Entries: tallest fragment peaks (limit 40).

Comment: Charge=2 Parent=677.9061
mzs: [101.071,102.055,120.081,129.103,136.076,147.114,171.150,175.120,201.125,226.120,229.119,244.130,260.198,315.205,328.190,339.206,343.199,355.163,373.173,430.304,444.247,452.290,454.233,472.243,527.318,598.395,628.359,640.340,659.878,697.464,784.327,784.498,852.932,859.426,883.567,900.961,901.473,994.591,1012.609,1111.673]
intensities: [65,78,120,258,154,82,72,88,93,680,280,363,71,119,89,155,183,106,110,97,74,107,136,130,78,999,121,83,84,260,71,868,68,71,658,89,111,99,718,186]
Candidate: GSVVEVSVPAGLLK, probability 0.99
Mods: none
Molecular formula: C61H107N15O19
Calculated monoisotopic mass: 1353.7868 Da
Precursor error: +8.0 ppm
Bond coverage: 9 of 13
Measured neutral mass: 1353.798 Da
Order not shown by the fragments: G1-V3, P9-A10, G11-L12
Ions assigned: 147.114 y1 +K, 260.198 y2 +L, 430.304 y4 +GL, 598.395 y6 +PA, 697.464 y7 +V, 784.498 y8 +S, 883.567 y9 +V, 1012.609 y10 +E, 1111.673 y11 +V, 244.130 b3 +GSV, 343.199 b4 +V, 472.243 b5 +E, 129.103 y1-H2O, 994.591 y10-H2O, 226.120 b3-H2O, 454.233 b5-H2O, 640.340 b7-H2O, 315.205 a4, 444.247 a5, 201.125 internal-VE-CO, 229.119 internal-VE, 328.190 internal-VVE, 339.206 internal-PAGL, 452.290 internal-PAGLL, 102.055 imm. E

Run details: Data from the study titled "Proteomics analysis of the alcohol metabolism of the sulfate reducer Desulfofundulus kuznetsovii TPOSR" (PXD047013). Sample species: Desulfofundulus sp. TPOSR. Sample details: strain: TPOSR (DSM 110707); genome: GCF_011393055.1; material: cells; treatment: lactate (20 mM) as electron donor; time: mid-exponential phase. The digesting enzyme was trypsin. Which instrument and fragmentation? Orbitrap Exploris 480 and HCD.